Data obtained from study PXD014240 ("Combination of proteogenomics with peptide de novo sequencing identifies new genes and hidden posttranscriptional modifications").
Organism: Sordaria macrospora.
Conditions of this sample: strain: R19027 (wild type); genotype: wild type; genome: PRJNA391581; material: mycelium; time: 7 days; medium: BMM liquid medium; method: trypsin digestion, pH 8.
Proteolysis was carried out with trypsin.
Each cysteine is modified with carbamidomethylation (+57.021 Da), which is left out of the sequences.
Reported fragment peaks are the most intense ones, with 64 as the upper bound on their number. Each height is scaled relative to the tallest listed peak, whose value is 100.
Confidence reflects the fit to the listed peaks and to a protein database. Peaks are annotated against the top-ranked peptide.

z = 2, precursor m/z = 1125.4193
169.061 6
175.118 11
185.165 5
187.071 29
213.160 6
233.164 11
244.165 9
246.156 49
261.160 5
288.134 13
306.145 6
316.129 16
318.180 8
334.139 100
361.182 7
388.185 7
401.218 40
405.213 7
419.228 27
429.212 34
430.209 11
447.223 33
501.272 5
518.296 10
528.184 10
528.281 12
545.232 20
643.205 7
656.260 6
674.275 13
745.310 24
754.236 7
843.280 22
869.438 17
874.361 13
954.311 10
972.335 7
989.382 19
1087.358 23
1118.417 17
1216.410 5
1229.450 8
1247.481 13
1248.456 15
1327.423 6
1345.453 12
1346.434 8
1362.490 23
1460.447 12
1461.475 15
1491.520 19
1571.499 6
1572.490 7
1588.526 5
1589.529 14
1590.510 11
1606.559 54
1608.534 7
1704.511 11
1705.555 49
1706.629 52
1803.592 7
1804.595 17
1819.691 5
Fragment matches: 175.118 [y1 +R], 246.156 [y2 +A], 361.182 [y3 +D], 528.184 [y4 +S[Phospho]], 643.205 [y5 +D], 843.280 [y7 +AE], 972.335 [y8 +E], 1087.358 [y9 +D], 1216.410 [y10 +E], 1345.453 [y11 +E], 1460.447 [y12 +D], 1589.529 [y13 +E], 1704.511 [y14 +D], 1803.592 [y15 +V], 187.071 [b2 +EG], 334.139 [b3 +F], 447.223 [b4 +I], 430.209 [y4-H3PO4], 545.232 [y5-H3PO4], 674.275 [y6-H3PO4], 754.236 [y6-H2O], 745.310 [y7-H3PO4], 874.361 [y8-H3PO4], 954.311 [y8-H2O], 989.382 [y9-H3PO4], 1118.417 [y10-H3PO4], 1247.481 [y11-H3PO4], 1327.423 [y11-H2O], 1362.490 [y12-H3PO4], 1491.520 [y13-H3PO4], 1571.499 [y13-H2O], 1572.490 [y13-NH3], 1606.559 [y14-H3PO4], 169.061 [b2-H2O], 316.129 [b3-H2O], 429.212 [b4-H2O], 528.281 [b5-H2O], 306.145 [a3], 419.228 [a4], 185.165 [IV-CO internal], 213.160 [IV internal], 233.164 [FI-CO internal], 261.160 [FI internal], 318.180 [GFI internal]
Assignment: EGFIVDEDEEDEAEDS[Phospho]DAR 99%
Modified residues: phosphorylation on S16; Formula: C87H129N22O46P; Precursor mass error: +3.2 ppm; Share of listed intensity explained: 71%; Bonds covered: 16 of 18; Protein: Transcription elongation factor Spt6 (SMACR_06525, A0A8S8ZCZ9); Protein positions: 59-77; Measured neutral mass: 2248.824 Da